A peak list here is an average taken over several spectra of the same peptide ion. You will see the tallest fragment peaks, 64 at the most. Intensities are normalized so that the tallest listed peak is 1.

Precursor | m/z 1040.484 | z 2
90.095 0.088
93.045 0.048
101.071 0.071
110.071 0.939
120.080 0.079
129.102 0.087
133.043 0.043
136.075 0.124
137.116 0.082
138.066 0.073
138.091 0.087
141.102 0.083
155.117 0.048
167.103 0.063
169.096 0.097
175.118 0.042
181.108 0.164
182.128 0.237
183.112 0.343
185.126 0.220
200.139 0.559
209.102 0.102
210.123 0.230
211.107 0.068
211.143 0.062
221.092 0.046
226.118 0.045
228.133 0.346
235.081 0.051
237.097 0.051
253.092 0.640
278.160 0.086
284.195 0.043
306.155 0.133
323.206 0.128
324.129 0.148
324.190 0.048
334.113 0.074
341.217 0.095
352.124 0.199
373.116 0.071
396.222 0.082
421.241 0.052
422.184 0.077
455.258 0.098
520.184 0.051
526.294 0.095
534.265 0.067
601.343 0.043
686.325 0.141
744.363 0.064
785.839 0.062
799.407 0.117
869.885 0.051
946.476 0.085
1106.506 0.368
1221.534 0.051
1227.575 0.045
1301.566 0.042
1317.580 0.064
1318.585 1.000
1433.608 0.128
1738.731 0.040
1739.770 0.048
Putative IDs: {"QVLPAHDPDC[+57.0215]FLCADNVR[+10.0083]": "60%", "none of these": "40%"}
Fragment matches:
90.095 0.088 "?"
93.045 0.048 "?"
101.071 0.071 "a1"
110.071 0.939 "imm H"
120.080 0.079 "imm F"
129.102 0.087 "?"
133.043 0.043 "imm C(cam)"
136.075 0.124 "?"
137.116 0.082 "?"
138.066 0.073 "?"
138.091 0.087 "?"
141.102 0.083 "?"
155.117 0.048 "?"
167.103 0.063 "?"
169.096 0.097 "?"
175.118 0.042 "?"
181.108 0.164 "?"
182.128 0.237 "?"
183.112 0.343 "?"
185.126 0.220 "y1"
200.139 0.559 "a2"
209.102 0.102 "?"
210.123 0.230 "b2-H2O"
211.107 0.068 "b2-NH3"
211.143 0.062 "?"
221.092 0.046 "?"
226.118 0.045 "?"
228.133 0.346 "b2"
235.081 0.051 "?"
237.097 0.051 "?"
253.092 0.640 "?"
278.160 0.086 "?"
284.195 0.043 "y2"
306.155 0.133 "int. PAH"
323.206 0.128 "b3-H2O"
324.129 0.148 "int. AHD"
324.190 0.048 "b3-NH3"
334.113 0.074 "?"
341.217 0.095 "b3"
352.124 0.199 "?"
373.116 0.071 "int. PDC[+57.0215]"
396.222 0.082 "?"
421.241 0.052 "b4-NH3"
422.184 0.077 "?"
455.258 0.098 "?"
520.184 0.051 "int. PDC[+57.0215]F"
526.294 0.095 "?"
534.265 0.067 "?"
601.343 0.043 "?"
686.325 0.141 "?"
744.363 0.064 "b7-NH3"
785.839 0.062 "?"
799.407 0.117 "?"
869.885 0.051 "?"
946.476 0.085 "?"
1106.506 0.368 "?"
1221.534 0.051 "?"
1227.575 0.045 "?"
1301.566 0.042 "y11-H2O"
1317.580 0.064 "?"
1318.585 1.000 "?"
1433.608 0.128 "?"
1738.731 0.040 "?"
1739.770 0.048 "?"

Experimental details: Origin (species): Escherichia coli. Precursor fragmentation: HCD.